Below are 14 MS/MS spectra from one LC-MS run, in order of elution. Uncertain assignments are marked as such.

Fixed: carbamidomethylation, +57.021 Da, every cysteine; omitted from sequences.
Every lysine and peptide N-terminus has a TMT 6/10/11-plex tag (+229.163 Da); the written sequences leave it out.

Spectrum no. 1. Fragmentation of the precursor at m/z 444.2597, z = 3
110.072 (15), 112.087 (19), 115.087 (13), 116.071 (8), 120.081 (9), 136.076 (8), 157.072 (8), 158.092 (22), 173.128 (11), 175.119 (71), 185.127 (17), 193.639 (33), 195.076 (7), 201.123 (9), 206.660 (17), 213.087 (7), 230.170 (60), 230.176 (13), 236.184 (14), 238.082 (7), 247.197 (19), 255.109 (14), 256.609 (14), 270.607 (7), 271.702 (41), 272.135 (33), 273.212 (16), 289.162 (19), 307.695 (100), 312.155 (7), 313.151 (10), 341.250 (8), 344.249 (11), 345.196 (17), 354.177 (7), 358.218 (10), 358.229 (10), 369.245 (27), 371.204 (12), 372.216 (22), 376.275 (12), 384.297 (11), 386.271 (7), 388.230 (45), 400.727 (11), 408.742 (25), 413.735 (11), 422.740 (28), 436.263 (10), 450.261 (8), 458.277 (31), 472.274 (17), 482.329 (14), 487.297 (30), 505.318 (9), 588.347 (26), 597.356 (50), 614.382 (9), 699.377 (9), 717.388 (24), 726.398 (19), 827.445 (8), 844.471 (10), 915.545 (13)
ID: RLDETVVNR
Chance of being right: 0.99
Assigned peaks: b3^2 307.70 | y1 175.12 | cleaved tag 230.17 | b3-NH3 597.36 | y3 388.23 | b1^2 193.64 | y2-NH3 272.14 | y4 487.30 | b5^2 422.74 | y5 588.35 | y6 717.39 | y1-NH3 158.09 | b4^2 372.22 | y2 289.16 | immonium R-NH3 112.09 | b4-NH3 726.40 | b6^2 472.27 | b2-NH3 482.33 | y3-NH3 371.20 | b5-H2O^2 413.74 | int. TV-CO 173.13 | b5 844.47 | b3 614.38 | int. TV 201.12 | y6-H2O 699.38 | b5-NH3 827.45 | b1 386.27

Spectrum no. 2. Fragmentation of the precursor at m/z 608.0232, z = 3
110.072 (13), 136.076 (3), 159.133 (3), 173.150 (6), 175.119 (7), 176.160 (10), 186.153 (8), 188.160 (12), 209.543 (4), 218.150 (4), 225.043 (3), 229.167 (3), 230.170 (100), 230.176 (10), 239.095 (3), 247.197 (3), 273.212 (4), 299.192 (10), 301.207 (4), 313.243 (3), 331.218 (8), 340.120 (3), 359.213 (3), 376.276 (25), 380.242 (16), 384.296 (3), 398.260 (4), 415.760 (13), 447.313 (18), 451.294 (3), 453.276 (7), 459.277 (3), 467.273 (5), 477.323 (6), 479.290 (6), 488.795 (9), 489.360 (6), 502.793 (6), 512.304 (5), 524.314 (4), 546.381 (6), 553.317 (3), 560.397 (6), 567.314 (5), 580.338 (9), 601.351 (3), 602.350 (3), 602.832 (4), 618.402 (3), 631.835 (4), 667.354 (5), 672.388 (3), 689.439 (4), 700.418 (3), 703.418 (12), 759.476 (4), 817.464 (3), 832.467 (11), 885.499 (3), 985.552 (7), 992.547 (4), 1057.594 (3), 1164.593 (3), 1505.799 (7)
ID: AAEFLQMLEAIK
Chance of being right: 0.90
Assigned peaks: cleaved tag 230.17 | y1 376.28 | y2 489.36 | y3 560.40 | a1 273.21 | b1 301.21 | y4 689.44 | precursor-NH3^3 602.35

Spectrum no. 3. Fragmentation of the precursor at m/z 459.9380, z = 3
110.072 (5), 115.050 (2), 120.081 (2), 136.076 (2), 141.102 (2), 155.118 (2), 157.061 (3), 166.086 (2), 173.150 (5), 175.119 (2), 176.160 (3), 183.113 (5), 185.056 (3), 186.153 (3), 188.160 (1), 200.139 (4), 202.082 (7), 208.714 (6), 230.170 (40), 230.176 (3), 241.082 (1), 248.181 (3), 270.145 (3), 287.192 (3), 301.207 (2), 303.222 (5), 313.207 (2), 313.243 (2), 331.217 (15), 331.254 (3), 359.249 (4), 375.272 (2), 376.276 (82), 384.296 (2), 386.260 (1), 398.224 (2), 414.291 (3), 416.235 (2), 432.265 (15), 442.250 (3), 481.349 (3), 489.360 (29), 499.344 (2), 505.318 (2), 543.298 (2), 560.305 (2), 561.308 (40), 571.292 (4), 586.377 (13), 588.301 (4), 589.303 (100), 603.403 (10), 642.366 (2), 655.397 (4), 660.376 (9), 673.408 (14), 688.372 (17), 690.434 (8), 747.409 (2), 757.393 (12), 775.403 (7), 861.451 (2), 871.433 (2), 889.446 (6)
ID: TEEVSNLK
Chance of being right: 0.99
Assigned peaks: b3 589.30 | y1 376.28 | cleaved tag 230.17 | a3 561.31 | y2 489.36 | b4 688.37 | b1 331.22 | a2 432.27 | y4-NH3 673.41 | y3-NH3 586.38 | b5-H2O 757.39 | y3 603.40 | a4 660.38 | y4 690.43 | int. SN 202.08 | b5 775.40 | b6 889.45 | a1 303.22 | b3-H2O 571.29 | y1-NH3 359.25 | b2-H2O 442.25 | a6 861.45 | a5 747.41 | b6-H2O 871.43

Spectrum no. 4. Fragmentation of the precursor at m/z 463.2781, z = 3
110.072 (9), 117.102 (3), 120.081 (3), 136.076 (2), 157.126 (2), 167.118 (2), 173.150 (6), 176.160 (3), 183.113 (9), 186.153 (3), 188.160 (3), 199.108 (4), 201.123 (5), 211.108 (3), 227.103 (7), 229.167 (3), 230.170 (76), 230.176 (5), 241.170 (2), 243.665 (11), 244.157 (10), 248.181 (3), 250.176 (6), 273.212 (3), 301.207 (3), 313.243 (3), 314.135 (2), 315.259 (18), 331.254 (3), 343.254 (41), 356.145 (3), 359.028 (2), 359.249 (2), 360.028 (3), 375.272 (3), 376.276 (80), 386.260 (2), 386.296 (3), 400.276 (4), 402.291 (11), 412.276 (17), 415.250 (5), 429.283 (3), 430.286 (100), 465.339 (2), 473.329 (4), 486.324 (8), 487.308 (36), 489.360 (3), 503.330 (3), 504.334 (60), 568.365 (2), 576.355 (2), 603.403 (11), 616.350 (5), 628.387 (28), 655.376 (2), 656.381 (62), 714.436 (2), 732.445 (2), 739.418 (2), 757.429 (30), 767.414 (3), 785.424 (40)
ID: LSPEEVQK
Chance of being right: 0.99
Assigned peaks: b2 430.29 | y1 376.28 | cleaved tag 230.17 | b4 656.38 | y2 504.33 | b1 343.25 | b5 785.42 | y2-NH3 487.31 | a5 757.43 | a4 628.39 | a1 315.26 | b2-H2O 412.28 | a2 402.29 | y3 603.40 | y2-NH3^2 244.16 | y2-H2O 486.32 | int. PE 227.10 | int. PE-CO 199.11 | b5-H2O 767.41 | int. PEE 356.15 | y4-H2O 714.44 | y1-NH3 359.25 | int. SPE 314.14 | y4 732.45

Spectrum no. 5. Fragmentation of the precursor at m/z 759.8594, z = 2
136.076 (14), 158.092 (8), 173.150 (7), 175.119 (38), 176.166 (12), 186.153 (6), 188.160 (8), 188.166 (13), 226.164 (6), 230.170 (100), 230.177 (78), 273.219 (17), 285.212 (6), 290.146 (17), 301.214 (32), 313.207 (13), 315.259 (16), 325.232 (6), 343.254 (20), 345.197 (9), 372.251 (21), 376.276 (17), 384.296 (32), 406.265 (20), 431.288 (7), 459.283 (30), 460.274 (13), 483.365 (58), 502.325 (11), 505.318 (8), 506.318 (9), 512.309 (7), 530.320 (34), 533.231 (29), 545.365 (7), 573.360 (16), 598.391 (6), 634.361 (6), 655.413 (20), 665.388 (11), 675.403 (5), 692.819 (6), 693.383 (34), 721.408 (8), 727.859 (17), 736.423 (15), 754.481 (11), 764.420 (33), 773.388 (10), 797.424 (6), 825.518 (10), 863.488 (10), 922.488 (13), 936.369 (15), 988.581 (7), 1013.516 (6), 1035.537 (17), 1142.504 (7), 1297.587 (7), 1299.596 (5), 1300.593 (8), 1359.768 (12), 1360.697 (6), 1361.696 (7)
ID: M(+15.99)FLYADNEDR
Chance of being right: 0.90
Assigned peaks: cleaved tag 230.17 | y1 175.12 | y4 533.23 | precursor-CH4SO^2 727.86 | y2 290.15 | b3-CH4SO 573.36 | b4-CH4SO 736.42 | immonium Y 136.08 | b6-CH4SO 922.49 | b2-CH4SO 460.27 | y1-NH3 158.09 | y9 1142.50

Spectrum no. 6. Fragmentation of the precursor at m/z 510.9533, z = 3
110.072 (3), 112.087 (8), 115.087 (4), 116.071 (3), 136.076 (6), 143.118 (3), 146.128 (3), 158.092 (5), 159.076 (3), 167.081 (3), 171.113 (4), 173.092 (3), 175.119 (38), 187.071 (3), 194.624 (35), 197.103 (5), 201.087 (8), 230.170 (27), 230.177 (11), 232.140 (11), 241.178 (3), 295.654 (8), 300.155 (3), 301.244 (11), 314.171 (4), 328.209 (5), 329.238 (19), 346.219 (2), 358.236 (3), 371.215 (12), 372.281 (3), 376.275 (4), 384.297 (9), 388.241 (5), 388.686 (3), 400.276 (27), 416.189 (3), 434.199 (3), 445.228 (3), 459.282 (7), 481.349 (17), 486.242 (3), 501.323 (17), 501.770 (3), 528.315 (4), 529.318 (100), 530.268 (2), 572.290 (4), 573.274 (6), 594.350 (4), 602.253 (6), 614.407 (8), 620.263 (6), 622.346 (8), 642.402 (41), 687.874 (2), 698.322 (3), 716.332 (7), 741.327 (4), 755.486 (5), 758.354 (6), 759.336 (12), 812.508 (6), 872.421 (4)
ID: VAELLGESDGRR
Chance of being right: 0.99
Assigned peaks: b3 529.32 | b4 642.40 | y1 175.12 | y3^2 194.62 | cleaved tag 230.17 | b2 400.28 | b1 329.24 | a3 501.32 | y7-NH3 759.34 | y3-NH3 371.22 | a1 301.24 | int. AE 201.09 | a4 614.41 | y5^2 295.65 | immonium R-NH3 112.09 | y5-NH3 573.27 | y7-H2O 758.35 | b6 812.51 | y3 388.24 | b5 755.49 | y1-NH3 158.09 | y5-H2O 572.29 | y8-NH3 872.42 | int. LG 171.11 | int. AEL 314.17 | y9^2 501.77 | y8^2 445.23 | int. LG-CO 143.12 | y4-NH3 486.24 | a2 372.28 | int. GE 187.07 | int. GE-CO 159.08 | int. AE-CO 173.09 | int. SDGR 416.19 | int. LGE 300.16 | y7^2 388.69

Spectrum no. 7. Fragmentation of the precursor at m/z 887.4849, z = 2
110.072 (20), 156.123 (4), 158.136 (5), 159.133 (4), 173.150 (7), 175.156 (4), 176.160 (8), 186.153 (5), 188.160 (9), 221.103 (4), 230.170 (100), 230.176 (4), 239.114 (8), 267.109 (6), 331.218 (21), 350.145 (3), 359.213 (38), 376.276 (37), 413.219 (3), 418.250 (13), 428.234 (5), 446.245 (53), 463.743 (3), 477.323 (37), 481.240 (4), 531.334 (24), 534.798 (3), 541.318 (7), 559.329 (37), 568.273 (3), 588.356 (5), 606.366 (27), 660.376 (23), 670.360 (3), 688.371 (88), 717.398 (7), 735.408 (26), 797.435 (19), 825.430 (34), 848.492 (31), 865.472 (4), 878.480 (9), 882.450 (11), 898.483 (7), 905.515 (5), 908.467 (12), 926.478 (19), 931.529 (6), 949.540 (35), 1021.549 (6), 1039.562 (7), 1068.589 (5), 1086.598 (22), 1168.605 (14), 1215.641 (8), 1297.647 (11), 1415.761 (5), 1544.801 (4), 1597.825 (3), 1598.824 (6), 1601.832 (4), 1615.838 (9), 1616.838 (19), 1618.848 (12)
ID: ESLEHTLEETK
Chance of being right: 0.99
Assigned peaks: cleaved tag 230.17 | b4 688.37 | b2 446.25 | b1 359.21 | y1 376.28 | y2 477.32 | b3 559.33 | y6 949.54 | b5 825.43 | y5 848.49 | y3 606.37 | y4 735.41 | a3 531.33 | a4 660.38 | y7 1086.60 | a1 331.22 | immonium H 110.07 | a5 797.44 | b6 926.48 | b8 1168.61 | a2 418.25 | b6-H2O 908.47 | b9 1297.65 | precursor-H2O^2 878.48 | y8 1215.64 | int. HT 239.11 | b7 1039.56 | y4-H2O 717.40 | b3-H2O 541.32 | a6 898.48 | int. EH 267.11 | y6-H2O 931.53 | b7-H2O 1021.55 | y3-H2O 588.36 | b2-H2O 428.23 | y10 1415.76 | y7-H2O 1068.59 | int. LEHT 481.24 | int. HT-H2O 221.10 | b5^2 413.22 | b6^2 463.74 | y7-H2O^2 534.80 | b4-H2O 670.36

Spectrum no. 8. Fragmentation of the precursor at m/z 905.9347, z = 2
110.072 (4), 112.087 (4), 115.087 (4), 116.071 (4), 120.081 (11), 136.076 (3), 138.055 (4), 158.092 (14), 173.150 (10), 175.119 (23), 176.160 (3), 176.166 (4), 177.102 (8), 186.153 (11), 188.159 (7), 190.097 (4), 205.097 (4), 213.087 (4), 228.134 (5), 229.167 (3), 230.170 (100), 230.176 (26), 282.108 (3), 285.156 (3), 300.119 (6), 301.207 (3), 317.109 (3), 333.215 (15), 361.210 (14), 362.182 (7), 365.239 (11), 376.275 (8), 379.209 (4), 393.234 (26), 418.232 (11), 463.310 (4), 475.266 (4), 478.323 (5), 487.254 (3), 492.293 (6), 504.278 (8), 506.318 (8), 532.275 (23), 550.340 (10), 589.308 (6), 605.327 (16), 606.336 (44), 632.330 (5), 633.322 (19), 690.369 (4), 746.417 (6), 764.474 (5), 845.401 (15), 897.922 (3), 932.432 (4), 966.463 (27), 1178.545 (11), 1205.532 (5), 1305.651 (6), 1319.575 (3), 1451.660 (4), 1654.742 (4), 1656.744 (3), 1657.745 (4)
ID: MGNTPDSASDNLGFR
Chance of being right: 0.99
Assigned peaks: cleaved tag 230.17 | y5 606.34 | y9 966.46 | b3 532.28 | y1 175.12 | b4 633.32 | a4 605.33 | b6 845.40 | a1 333.22 | b1 361.21 | y1-NH3 158.09 | immonium F 120.08 | b2 418.23 | y11 1178.55 | a3 504.28 | int. GF-CO 177.10 | y3-NH3 362.18 | y5-NH3 589.31 | y4 492.29 | int. PDS 300.12 | b10 1205.53 | int. NL 228.13 | b7 932.43 | int. PD 213.09 | y3 379.21 | y4-NH3 475.27 | int. GF 205.10 | immonium R-NH3 112.09 | int. SDN 317.11 | b11 1319.58 | int. NLG 285.16 | int. PDS-H2O 282.11

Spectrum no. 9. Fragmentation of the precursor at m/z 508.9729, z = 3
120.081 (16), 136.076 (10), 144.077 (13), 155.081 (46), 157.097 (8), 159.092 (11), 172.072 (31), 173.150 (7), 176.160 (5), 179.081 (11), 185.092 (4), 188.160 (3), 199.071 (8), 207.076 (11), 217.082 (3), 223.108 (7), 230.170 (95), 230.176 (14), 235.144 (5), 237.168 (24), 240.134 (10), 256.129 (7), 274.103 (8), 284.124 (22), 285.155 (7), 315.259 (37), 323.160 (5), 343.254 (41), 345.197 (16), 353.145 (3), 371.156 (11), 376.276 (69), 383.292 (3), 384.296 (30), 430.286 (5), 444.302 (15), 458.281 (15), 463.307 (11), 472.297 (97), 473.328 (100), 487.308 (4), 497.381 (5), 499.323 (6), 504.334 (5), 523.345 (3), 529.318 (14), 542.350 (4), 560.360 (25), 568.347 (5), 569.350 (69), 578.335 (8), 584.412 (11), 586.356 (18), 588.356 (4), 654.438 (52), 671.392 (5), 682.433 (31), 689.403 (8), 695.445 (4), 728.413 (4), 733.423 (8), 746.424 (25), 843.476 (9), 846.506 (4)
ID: IEPIPGESPK
Chance of being right: 0.99
Assigned peaks: y2 473.33 | b2 472.30 | cleaved tag 230.17 | y1 376.28 | b3 569.35 | a4 654.44 | int. PG 155.08 | b1 343.25 | a1 315.26 | b4 682.43 | y5 746.42 | y3 560.36 | y2^2 237.17 | int. PGE 284.12 | a2 444.30 | int. PGES 371.16 | y6 843.48 | y4 689.40 | int. SP-CO 157.10 | int. GES 274.10 | int. ES-H2O 199.07 | y4-H2O 671.39 | y5-H2O 728.41 | y3-H2O 542.35 | int. SP 185.09 | int. ES 217.08

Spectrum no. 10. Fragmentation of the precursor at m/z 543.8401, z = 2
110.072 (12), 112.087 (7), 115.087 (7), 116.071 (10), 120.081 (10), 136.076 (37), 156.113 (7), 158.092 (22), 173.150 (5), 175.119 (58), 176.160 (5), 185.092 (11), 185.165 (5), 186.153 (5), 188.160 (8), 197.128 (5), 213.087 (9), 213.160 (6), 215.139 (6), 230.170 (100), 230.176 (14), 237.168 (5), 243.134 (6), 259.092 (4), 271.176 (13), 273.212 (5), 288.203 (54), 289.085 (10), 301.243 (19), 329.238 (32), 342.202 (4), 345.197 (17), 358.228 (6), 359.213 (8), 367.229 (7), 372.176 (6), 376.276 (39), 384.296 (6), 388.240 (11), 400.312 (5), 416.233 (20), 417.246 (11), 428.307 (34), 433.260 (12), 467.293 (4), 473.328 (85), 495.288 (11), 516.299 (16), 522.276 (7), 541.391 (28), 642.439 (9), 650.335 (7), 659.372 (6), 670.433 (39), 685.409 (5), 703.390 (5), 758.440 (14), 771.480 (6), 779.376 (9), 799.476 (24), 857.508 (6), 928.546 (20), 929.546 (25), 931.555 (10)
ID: VVLELER
Chance of being right: 0.60
Not ruled out: VVLEELR [0.35]
Assigned peaks, assuming the first: cleaved tag 230.17 | y1 175.12 | b4 670.43 | b2 428.31 | b1 329.24 | b3 541.39 | y1-NH3 158.09 | a1 301.24 | y6 758.44 | y3 417.25 | a4 642.44 | immonium R-NH3 112.09 | y5 659.37 | int. ELE 372.18 | a2 400.31 | int. VLE 342.20

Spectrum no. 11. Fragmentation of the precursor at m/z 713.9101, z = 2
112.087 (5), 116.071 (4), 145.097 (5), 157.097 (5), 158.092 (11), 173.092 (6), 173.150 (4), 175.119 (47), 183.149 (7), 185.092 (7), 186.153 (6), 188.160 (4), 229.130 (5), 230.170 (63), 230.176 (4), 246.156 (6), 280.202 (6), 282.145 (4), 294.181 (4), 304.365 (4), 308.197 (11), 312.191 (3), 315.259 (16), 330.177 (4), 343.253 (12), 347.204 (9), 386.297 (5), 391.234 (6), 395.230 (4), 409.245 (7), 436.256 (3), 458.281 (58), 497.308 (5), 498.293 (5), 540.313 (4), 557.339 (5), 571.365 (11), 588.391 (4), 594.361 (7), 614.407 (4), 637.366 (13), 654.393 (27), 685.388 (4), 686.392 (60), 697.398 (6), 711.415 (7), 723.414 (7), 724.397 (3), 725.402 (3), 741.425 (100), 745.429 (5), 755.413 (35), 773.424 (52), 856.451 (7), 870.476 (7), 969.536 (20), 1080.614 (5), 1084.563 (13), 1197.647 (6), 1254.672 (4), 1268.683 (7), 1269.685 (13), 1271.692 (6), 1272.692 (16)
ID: LDIDSPPITAR
Chance of being right: 0.99
Assigned peaks: y7 741.43 | cleaved tag 230.17 | b4 686.39 | b2 458.28 | b5 773.42 | y1 175.12 | b5-H2O 755.41 | y6 654.39 | y9 969.54 | a1 315.26 | y10 1084.56 | y6-NH3 637.37 | b1 343.25 | b3 571.37 | y1-NH3 158.09 | int. PPI 308.20 | y3 347.20 | y8 856.45 | int. PPIT 409.25 | b6 870.48 | y7-H2O 723.41 | int. SP 185.09 | y2 246.16 | int. TA 173.09 | int. TA-CO 145.10 | y2-NH3 229.13 | a5 745.43 | int. SP-CO 157.10 | y5 557.34 | immonium R-NH3 112.09 | b8 1080.61 | int. SPP 282.15 | y5-NH3 540.31 | int. SPPI 395.23 | y3-NH3 330.18 | int. PIT-H2O 294.18 | y7-NH3 724.40 | int. PIT 312.19

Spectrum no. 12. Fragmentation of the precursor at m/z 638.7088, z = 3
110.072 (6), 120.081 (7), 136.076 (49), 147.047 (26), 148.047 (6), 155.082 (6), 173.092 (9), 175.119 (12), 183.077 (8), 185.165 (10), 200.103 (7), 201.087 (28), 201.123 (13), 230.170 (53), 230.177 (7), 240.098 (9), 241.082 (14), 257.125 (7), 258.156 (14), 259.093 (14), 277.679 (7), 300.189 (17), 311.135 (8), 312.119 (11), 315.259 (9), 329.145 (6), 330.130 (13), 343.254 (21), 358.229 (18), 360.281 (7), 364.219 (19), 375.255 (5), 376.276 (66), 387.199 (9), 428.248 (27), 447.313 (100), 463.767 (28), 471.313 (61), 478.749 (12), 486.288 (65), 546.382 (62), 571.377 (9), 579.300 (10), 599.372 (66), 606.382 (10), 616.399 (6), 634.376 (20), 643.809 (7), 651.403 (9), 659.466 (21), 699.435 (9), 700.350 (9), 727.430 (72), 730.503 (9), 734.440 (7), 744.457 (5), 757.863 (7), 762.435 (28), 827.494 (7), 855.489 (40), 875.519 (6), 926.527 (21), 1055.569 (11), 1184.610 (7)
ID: QQLQQAEEALVAK
Chance of being right: 0.99
Assigned peaks: y2 447.31 | b4 727.43 | b3 599.37 | y1 376.28 | b2 486.29 | y3 546.38 | cleaved tag 230.17 | b5 855.49 | int. AE 201.09 | y4 659.47 | b6 926.53 | b1 358.23 | int. EE 259.09 | int. EE-H2O 241.08 | int. AEE 330.13 | b7 1055.57 | int. AEE-H2O 312.12 | int. AE-CO 173.09 | a3 571.38 | a4 699.44 | y5 730.50 | int. AE-H2O 183.08 | int. QAE-H2O 311.14 | b8 1184.61 | int. QQ 257.13 | a5 827.49 | int. QA 200.10 | int. QAE 329.15

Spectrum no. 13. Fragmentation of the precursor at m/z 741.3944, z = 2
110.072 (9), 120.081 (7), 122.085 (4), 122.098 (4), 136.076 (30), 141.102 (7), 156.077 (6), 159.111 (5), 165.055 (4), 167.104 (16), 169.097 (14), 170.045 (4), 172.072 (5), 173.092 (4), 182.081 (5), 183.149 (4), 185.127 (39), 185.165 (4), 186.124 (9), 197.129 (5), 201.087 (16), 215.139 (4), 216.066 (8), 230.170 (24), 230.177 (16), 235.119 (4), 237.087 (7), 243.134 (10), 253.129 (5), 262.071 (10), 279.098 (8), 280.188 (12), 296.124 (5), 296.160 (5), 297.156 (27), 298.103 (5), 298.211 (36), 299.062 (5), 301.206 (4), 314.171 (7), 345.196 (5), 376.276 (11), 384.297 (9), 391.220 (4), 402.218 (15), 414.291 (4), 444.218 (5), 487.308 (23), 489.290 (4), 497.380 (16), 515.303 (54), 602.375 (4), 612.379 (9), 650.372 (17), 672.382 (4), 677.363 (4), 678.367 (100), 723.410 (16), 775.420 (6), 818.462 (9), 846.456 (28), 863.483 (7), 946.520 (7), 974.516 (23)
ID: DGIYPAQLVNY
Chance of being right: 0.99
Assigned peaks: b4 678.37 | b3 515.30 | immonium Y 136.08 | b6 846.46 | int. PAQ 297.16 | cleaved tag 230.17 | a3 487.31 | b7 974.52 | a4 650.37 | b2 402.22 | a6 818.46 | y2-NH3 279.10 | a7 946.52 | b5 775.42 | b1 345.20 | y1 182.08 | y2 296.12

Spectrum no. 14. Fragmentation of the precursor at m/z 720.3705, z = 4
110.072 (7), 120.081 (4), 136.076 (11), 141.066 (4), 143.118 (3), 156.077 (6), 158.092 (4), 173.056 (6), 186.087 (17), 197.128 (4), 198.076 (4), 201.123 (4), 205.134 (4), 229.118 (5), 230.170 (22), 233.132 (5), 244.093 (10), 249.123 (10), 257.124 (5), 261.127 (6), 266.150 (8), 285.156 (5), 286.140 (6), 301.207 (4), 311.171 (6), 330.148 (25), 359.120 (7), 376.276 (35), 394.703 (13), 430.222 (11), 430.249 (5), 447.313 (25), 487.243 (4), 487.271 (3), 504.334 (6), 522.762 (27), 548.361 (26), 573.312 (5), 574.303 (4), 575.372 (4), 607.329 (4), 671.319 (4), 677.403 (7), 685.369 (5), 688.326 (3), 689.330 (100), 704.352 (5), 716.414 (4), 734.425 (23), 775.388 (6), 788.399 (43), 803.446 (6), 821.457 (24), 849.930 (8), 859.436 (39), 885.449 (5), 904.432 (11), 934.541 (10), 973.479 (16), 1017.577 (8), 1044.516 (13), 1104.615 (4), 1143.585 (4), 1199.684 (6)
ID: ILQEYVEHQVDDAMM(+15.99)ANAAQK
Chance of being right: 0.50
Not ruled out: ILQEYVEHQVDDAM(+15.99)MANAAQK [0.35]
Assigned peaks, assuming the first: y1 376.28 | cleaved tag 230.17 | immonium Y 136.08 | b12^2 849.93 | immonium H 110.07 | y2 504.33 | b9^2 685.37 | b13^2 885.45 | y3 575.37 | b7 1104.62

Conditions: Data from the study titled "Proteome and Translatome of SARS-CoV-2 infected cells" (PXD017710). The sample is from Homo sapiens. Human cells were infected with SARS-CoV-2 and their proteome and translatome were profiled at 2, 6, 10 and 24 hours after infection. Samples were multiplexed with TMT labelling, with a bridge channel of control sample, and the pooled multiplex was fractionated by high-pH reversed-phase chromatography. Sample details: run type: fraction series; material: cells; fraction: 3. The enzyme used for digestion was trypsin. Instrument = Q Exactive HF; fragmentation = HCD.